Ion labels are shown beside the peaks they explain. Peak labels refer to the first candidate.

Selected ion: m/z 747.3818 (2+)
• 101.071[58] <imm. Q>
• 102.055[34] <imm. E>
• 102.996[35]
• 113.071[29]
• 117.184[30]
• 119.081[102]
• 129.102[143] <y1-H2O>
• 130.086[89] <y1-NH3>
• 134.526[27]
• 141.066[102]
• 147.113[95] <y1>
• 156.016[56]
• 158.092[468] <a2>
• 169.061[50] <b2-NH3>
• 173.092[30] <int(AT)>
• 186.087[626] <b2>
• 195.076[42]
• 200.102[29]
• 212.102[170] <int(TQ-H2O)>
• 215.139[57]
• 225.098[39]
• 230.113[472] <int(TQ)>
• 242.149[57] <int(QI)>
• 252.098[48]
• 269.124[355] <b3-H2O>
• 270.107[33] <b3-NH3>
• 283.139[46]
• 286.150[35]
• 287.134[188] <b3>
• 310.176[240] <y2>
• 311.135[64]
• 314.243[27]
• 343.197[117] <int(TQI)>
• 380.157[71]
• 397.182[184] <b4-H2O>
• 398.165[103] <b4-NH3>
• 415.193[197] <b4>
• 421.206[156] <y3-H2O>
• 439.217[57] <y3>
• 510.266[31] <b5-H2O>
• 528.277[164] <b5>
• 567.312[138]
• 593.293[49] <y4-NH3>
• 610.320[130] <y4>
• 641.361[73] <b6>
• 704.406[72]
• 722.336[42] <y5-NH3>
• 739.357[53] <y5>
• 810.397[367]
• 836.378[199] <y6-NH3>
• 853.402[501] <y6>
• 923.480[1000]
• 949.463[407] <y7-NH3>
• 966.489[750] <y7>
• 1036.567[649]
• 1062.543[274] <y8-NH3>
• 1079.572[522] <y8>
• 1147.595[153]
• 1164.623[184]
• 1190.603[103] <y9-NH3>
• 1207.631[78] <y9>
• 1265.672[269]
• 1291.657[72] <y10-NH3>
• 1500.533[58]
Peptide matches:
1. NATQILNEK[+43.0058]EYK | 0.90
Precursor error: -2.1 ppm
Share of listed intensity explained: 66%
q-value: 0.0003

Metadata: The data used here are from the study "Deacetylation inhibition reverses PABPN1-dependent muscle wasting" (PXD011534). Source organism: Mus musculus. Muscle protein reduced (DTT), alkylated (IAA), trypsin-digested; acetyl-lysine peptides enriched with PTMScan immunoaffinity beads, C18 cleanup; one-hour gradient on Q Exactive HF, technical duplicates. Experimental condition: genotype: PABPN1 knockdown (shRNA); extract: acetyl-lysine peptide enrichment. Proteins were digested with trypsin.